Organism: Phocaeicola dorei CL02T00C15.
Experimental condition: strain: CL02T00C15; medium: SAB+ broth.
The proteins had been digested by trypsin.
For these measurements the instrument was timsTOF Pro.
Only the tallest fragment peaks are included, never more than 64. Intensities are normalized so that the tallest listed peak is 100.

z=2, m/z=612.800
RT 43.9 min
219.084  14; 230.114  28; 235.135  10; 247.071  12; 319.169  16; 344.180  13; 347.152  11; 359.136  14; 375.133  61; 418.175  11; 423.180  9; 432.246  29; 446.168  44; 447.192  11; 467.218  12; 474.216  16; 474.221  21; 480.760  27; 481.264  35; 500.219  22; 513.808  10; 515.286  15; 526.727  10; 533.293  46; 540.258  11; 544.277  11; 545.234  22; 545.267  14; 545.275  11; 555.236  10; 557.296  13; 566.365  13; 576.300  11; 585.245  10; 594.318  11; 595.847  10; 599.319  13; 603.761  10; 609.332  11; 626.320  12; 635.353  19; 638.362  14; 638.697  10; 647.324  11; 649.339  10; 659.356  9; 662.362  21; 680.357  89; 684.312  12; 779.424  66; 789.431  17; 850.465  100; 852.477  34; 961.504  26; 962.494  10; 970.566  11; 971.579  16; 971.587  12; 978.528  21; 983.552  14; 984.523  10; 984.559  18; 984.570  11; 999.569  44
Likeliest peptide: DMQAVFTIDGK 0.99
Chemical formula: C53H85N13O18S
Theoretical neutral mass: 1223.5856 Da
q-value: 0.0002
Observed mass: 1223.585 Da
Residues the ladder does not order: D1-M2, I8-K11
Peak assignments:
219.084	a2
247.071	b2
375.133	b3
418.175	a4
432.246	y4
446.168	b4
480.760	y9-H2O++
515.286	y5-H2O
533.293	y5
545.234	b5
662.362	y6-H2O
680.357	y6
779.424	y7
850.465	y8
961.504	y9-NH3
978.528	y9